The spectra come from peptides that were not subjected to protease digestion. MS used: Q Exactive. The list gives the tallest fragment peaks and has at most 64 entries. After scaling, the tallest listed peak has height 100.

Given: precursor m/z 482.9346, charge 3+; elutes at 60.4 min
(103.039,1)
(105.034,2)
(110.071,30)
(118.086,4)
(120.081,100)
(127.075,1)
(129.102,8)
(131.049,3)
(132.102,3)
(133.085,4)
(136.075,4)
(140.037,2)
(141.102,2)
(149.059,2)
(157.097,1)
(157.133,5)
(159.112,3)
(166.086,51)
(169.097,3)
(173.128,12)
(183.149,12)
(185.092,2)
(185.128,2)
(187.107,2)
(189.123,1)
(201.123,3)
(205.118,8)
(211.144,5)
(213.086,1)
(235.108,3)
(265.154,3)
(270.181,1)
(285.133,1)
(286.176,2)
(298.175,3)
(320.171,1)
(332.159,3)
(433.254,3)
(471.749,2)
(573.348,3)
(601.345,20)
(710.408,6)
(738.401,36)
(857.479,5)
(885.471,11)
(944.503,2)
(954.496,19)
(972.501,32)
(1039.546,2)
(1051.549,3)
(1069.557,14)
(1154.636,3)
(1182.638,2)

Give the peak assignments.
120.08 [imm(F)], 166.09 [y1+], 738.40 [b6+], 972.50 [b8+], 110.07 [imm(H)], 601.35 [b5+], 954.50 [b8-H2O+], 1069.56 [b9+], 183.15 [internal LP-CO], 885.47 [b7+], 710.41 [a6+], 211.14 [internal LP], 857.48 [a7+], 136.08 [imm(Y)], 433.25 [b3+], 332.16 [internal FSP], 265.15 [y2+], 169.10 [internal PA], 1154.64 [a10+], 1051.55 [b9-H2O+], 573.35 [a5+], 235.11 [internal FS], 298.18 [internal SPL], 944.50 [a8+], 185.09 [internal SP], 141.10 [internal PA-CO], 1182.64 [b10+], 157.10 [internal SP-CO], 320.17 [b2+], 285.13 [internal HF]

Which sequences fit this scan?
RYLPAHFSPLVF (confidence 99%)

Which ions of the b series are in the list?
b2, b3, b5, b6, b7, b8, b9 and b10.

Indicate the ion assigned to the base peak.
The signal at m/z 120.081 is annotated imm(F): the immonium ion of phenylalanine.